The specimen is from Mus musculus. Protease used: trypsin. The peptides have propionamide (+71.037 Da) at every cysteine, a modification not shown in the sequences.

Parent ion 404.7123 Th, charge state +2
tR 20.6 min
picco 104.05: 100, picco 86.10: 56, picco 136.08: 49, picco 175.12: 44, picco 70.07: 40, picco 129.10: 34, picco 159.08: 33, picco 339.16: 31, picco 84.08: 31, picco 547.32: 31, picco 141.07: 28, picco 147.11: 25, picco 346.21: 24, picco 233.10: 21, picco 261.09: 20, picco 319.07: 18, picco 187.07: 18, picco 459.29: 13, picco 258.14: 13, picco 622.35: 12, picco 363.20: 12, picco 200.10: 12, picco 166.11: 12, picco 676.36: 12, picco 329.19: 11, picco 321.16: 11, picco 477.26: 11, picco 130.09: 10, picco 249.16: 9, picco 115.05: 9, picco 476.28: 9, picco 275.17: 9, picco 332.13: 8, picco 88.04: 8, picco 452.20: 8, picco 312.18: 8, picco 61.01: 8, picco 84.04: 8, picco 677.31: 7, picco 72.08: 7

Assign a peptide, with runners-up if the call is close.
ADYLAQK
Certainty: almost certain
Next best: none in contention

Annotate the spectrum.
84.04 → imm. Q-17
84.08 → imm. K-17
86.10 → imm. L/I
88.04 → imm. D
129.10 → y1-18
130.09 → y1-17
136.08 → imm. Y
147.11 → y1
159.08 → a2
187.07 → b2
258.14 → y2-17
275.17 → y2
346.21 → y3
459.29 → y4
622.35 → y5